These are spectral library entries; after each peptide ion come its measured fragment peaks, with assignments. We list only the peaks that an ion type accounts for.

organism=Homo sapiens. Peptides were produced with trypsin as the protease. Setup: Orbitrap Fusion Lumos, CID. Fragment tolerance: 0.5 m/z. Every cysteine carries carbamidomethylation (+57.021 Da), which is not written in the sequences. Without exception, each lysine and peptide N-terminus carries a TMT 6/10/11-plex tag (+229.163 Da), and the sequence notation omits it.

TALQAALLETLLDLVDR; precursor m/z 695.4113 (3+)
(290.05, 10) y2,
(389.18, 8) y3,
(502.45, 6) y4,
(506.31, 16) b8^2+,
(612.59, 13) b10-H2O^2+,
(617.42, 34) y5,
(618.40, 16) y5 isotope,
(621.69, 26) b10^2+,
(643.44, 8) b4,
(669.21, 100) b11-H2O^2+,
(678.02, 34) b11^2+,
(730.44, 17) y6,
(734.73, 47) b12^2+,
(785.46, 9) b6 or y14^2+,
(848.89, 25) b14^2+,
(898.59, 72) b7,
(899.41, 9) b7 isotope
Chance of being right: 99%

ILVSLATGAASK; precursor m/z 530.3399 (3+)
(373.27, 4) y6-H2O^2+,
(376.33, 56) y1,
(377.31, 3) y1 isotope,
(382.35, 3) y6^2+,
(413.88, 10) b6^2+,
(455.35, 4) b7-H2O^2+,
(463.39, 50) y2,
(483.90, 76) b8-H2O^2+,
(492.86, 15) b8^2+,
(509.03, 27) y9-H2O^2+,
(516.35, 9) y3-H2O,
(524.38, 18) precursor-H2O^3+,
(534.40, 3) y3,
(555.45, 5) b3,
(563.96, 86) b10^2+,
(587.41, 3) y4-H2O,
(598.45, 4) b11-H2O^2+,
(605.42, 6) y4,
(606.61, 3) y4 isotope,
(607.49, 100) b11^2+,
(644.50, 2) y5-H2O,
(662.40, 7) y5,
(755.56, 3) b5,
(763.47, 1) y6,
(826.55, 6) b6,
(927.64, 2) b7
Chance of being right: 99%

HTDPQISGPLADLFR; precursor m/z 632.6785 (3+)
(404.94, 100) b5^2+,
(416.52, 24) y7^2+,
(445.03, 8) y8^2+,
(461.41, 60) b6^2+,
(496.04, 48) b7-H2O^2+,
(505.03, 32) b7^2+,
(533.63, 26) b8^2+,
(545.13, 13) y10^2+,
(550.27, 11) y4,
(583.33, 41) b3,
(584.33, 18) b3 isotope,
(621.34, 20) y5,
(622.33, 6) y5 isotope,
(657.72, 49) y12^2+,
(674.36, 16) b11^2+,
(680.29, 12) b4,
(808.47, 12) b5,
(809.40, 7) b5 isotope,
(831.53, 29) y7,
(888.56, 29) y8,
(921.52, 6) b6,
(975.59, 40) y9,
(1065.55, 6) b8,
(1088.61, 5) y10
Chance of being right: 99%

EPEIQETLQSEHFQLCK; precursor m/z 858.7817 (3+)
(359.21, 17) b1,
(376.28, 18) y1,
(531.34, 20) y6^2+,
(536.30, 45) y2,
(537.34, 11) y2 isotope,
(585.30, 17) b3,
(649.40, 45) y3,
(650.50, 14) y3 isotope,
(698.39, 18) b4,
(777.48, 57) y4,
(778.60, 25) y4 isotope,
(810.89, 17) y11^2+,
(826.40, 100) b5 or b12^2+,
(924.55, 57) y5,
(925.51, 31) y5 isotope,
(996.00, 14) y14^2+,
(1020.50, 37) b15^2+,
(1061.69, 14) y6,
(1100.48, 36) b16^2+,
(1169.65, 16) b8,
(1277.64, 14) y8,
(1297.68, 15) b9,
(1513.76, 23) b11,
(1514.77, 24) b11 isotope
Chance of being right: 99%

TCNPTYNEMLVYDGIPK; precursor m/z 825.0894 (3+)
(376.28, 4) y1,
(473.39, 100) y2,
(474.34, 25) y2 isotope,
(586.58, 4) y3,
(643.50, 8) y4,
(644.49, 4) y4 isotope,
(671.10, 9) b9^2+,
(727.62, 23) b10^2+,
(758.55, 4) y5,
(776.82, 19) b11^2+,
(803.41, 4) b5,
(921.62, 5) y6,
(944.86, 56) b14^2+,
(966.51, 4) b6,
(967.53, 2) b6 isotope,
(1552.81, 6) b11
Chance of being right: 99%